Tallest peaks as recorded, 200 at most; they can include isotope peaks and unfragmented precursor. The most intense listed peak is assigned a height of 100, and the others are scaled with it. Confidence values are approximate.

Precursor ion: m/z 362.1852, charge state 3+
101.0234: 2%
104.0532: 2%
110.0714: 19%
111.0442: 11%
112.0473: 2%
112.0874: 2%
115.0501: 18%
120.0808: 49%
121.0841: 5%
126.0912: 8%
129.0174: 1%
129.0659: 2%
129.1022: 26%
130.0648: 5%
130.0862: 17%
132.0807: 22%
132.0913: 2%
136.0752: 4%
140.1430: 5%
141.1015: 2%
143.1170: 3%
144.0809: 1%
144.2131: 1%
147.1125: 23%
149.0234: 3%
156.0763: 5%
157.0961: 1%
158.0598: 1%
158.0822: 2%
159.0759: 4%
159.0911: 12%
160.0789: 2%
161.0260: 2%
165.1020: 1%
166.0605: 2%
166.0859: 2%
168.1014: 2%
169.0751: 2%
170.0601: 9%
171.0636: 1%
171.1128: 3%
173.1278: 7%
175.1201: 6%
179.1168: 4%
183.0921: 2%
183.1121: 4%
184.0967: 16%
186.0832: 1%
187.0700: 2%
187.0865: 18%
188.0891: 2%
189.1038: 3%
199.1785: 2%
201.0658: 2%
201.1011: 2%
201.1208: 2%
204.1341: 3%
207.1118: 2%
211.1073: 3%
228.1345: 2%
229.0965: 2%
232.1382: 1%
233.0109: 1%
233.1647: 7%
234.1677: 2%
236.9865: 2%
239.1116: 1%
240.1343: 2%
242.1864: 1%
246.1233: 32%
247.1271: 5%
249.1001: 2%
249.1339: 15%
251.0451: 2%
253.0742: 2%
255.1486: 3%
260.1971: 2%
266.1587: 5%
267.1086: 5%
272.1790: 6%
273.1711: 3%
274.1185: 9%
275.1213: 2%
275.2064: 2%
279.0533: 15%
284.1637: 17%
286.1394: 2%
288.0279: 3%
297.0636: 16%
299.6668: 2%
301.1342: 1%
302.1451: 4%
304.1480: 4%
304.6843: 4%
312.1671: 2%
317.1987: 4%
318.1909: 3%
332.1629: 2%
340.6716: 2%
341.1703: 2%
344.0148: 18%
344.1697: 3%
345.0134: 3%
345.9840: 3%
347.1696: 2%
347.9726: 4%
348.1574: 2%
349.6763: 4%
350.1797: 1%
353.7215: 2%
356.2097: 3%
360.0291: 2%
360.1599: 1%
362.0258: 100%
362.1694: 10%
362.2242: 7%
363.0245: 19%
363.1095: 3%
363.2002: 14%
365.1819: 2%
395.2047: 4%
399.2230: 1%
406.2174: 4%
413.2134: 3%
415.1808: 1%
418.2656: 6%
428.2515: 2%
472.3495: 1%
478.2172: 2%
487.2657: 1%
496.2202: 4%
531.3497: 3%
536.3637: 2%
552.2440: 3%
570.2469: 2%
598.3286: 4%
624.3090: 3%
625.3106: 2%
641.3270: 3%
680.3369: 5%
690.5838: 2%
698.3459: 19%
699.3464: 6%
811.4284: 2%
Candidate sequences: {"SWIGK(succ)EHK": "99%"}
Molecular formula: C49H73N13O15 | Monoisotopic mass: 1083.5349 Da | Precursor mass error: -1.0 ppm | Matched intensity: 25% | Cleavages seen: 5 of 7 | Protein match: Mitochondrial protein C2orf69 homolog (Q9D9H8) | Residues: 322-329 | Taxon: Mus musculus | Measured neutral mass: 1083.534 Da | Order not shown by the fragments: S1-W2, E6-H7
Annotation: 147.1125 = y1, 413.2134 = y3, 207.1118 = y3 2+, 641.3270 = y4, 698.3459 = y5, 349.6763 = y5 2+, 811.4284 = y6, 406.2174 = y6 2+, 274.1185 = b2, 129.1022 = y1-H2O, 130.0862 = y1-NH3, 266.1587 = y2-H2O, 395.2047 = y3-H2O, 680.3369 = y5-H2O, 340.6716 = y5-H2O 2+, 246.1233 = a2, 399.2230 = internal IGK(succ), 415.1808 = internal GK(succ)E, 552.2440 = internal GK(succ)EH, 110.0714 = H immonium, 159.0911 = W immonium, 247.1271 = a2 iso1, 275.1213 = b2 iso1, 341.1703 = y5-H2O 2+ iso1, 350.1797 = y5 2+ iso1, 699.3464 = y5 iso1

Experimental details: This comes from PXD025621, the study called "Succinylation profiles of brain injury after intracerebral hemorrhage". The biological material was derived from Mus musculus. The study asks how lysine succinylation of brain proteins changes after intracerebral hemorrhage in mice. Hemorrhage was induced by collagenase injection into the left striatum, with saline-injected sham controls. Brain tissue was taken 3 days later for label-free quantitative succinylproteomics, with three biological replicates per group. The sample: strain: C57BL/6; material: brain tissue; treatment: sham (saline injection); time: 3 days after surgery; extract: succinyllysine-enriched peptides. Proteolytic enzyme: trypsin. Fragmentation by HCD; spectra measured on Q Exactive HF.